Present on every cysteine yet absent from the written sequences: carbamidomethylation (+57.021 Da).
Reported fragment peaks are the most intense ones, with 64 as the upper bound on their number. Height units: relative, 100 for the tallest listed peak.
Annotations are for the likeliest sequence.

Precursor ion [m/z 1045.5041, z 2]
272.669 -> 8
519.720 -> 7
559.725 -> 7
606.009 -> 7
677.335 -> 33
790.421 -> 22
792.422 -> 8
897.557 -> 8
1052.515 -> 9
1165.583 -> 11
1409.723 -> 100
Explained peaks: {"y7": 677.34, "y8": 790.42, "y10": 1052.52, "y13": 1409.72}
Putative IDs:
1) SYGSTGQPFLFDLPGGGYAR 0.90
PTMs: none; Formula: C96H136N24O29; Intensity explained: 75%; Backbone bonds with an ion: 4 of 19; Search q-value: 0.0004; Taxon: Flavobacterium johnsoniae; Observed mass: 2088.994 Da; Stretches of unproven order: S1-Q7, P8-L10, F11-D12, P14-R20

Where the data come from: Sample from Flavobacterium johnsoniae. Sample conditions: strain: CJ1827 (streptomycin-resistant derivative of ATCC 17061); material: cell lysate; medium: Casitone Yeast Extract (CYE); extract: anti-GFP co-immunoprecipitation after DSSO cross-linking. Peptides were produced with trypsin as the protease. MS used: Q Exactive Plus. Multiply charged fragments may be listed at their singly charged m/z, since the data were charge-deconvoluted.